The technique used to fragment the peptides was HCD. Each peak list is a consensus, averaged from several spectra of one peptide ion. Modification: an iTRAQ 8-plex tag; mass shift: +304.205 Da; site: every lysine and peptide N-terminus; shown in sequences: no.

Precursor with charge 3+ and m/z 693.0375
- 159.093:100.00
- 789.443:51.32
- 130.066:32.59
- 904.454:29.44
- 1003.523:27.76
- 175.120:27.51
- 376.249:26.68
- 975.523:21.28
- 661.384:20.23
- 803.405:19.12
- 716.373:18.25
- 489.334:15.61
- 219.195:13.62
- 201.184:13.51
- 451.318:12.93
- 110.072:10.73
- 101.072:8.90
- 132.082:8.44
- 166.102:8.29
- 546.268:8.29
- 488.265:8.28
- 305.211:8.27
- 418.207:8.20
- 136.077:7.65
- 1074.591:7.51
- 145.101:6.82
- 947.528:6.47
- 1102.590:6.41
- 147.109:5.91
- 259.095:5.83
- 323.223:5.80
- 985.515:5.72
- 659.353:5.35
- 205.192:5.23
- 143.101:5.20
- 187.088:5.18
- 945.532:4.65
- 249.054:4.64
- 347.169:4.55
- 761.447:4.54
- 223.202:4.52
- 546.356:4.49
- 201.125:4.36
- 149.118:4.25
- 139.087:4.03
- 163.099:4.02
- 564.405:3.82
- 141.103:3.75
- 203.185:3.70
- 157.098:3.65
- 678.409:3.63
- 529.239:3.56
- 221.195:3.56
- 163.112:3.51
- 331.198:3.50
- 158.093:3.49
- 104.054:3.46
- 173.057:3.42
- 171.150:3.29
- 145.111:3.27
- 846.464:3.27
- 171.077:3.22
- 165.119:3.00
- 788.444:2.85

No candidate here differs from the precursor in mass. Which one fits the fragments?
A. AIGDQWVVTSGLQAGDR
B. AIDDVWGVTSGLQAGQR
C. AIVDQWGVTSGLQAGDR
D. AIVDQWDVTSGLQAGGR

Result: A, AIGDQWVVTSGLQAGDR. Compare the matched b and y ions: 17 for A, 3 for B, 12 for C and 6 for D.

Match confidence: 0.99
Marked peaks: 101.07 = imm Q, 158.09 = y1-NH3+, 159.09 = imm W, 173.06 = int GD, 175.12 = y1+, 201.13 = int VT, 305.21 = tag ion, 347.17 = y3+, 376.25 = b1+, 418.21 = y4+, 489.33 = b2+, 529.24 = y5-NH3+, 546.27 = y5+, 546.36 = b3+, 659.35 = y6+, 661.38 = b4+, 716.37 = y7+, 761.45 = a5+, 789.44 = b5+, 803.41 = y8+, 904.45 = y9+, 947.53 = a6+, 975.52 = b6+, 985.52 = y10-H2O+, 1003.52 = y10+, 1074.59 = b7+, 1102.59 = y11+